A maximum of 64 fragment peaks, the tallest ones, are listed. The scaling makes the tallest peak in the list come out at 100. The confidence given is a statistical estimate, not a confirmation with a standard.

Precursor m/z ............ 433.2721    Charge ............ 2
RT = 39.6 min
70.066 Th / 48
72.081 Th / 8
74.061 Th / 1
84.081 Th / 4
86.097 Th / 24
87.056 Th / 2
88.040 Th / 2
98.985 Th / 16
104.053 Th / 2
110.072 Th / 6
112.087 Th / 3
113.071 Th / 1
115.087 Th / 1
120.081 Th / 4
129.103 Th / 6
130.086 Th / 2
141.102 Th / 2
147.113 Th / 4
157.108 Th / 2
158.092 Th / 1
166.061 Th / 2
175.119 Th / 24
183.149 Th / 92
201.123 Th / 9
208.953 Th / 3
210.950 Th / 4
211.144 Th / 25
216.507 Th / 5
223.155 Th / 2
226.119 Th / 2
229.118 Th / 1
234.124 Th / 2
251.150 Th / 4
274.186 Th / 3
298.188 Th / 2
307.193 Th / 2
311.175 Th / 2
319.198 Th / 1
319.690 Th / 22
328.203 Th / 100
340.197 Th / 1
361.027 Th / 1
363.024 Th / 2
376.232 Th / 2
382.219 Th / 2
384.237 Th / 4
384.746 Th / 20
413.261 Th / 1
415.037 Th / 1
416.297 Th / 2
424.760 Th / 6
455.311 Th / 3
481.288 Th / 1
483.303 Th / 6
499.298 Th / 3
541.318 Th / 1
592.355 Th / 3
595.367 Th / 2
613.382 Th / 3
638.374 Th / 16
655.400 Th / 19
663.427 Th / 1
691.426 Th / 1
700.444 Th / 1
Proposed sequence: PLPQRVR, medium
Neutral mass: 864.530 Da
Fragment ions:
| m/z | ion |
|---|---|
| 175.119 | y1+ |
| 274.186 | y2+ |
| 655.400 | y5+ |
| 328.203 | y5++ |
| 384.746 | y6++ |
| 211.144 | b2+ |
| 592.355 | b5+ |
| 691.426 | b6+ |
| 157.108 | y1-H2O+ |
| 158.092 | y1-NH3+ |
| 413.261 | y3-NH3+ |
| 541.318 | y4-NH3+ |
| 638.374 | y5-NH3+ |
| 319.690 | y5-NH3++ |
| 376.232 | y6-NH3++ |
| 183.149 | a2+ |
| 663.427 | a6+ |
| 424.760 | precursor-NH3++ |
| 226.119 | int(PQ) |
| 382.219 | int(PQR) |
| 384.237 | int(QRV) |
| 481.288 | int(PQRV) |
| 70.066 | imm P |
| 72.081 | imm V |
| 86.097 | imm L/I |
| 112.087 | imm R-NH3 |

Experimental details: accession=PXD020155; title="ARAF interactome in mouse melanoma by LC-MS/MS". Sample organism: Mus musculus. Proteins were digested with trypsin. The spectra come from Q Exactive HF-X, and fragmentation was by HCD.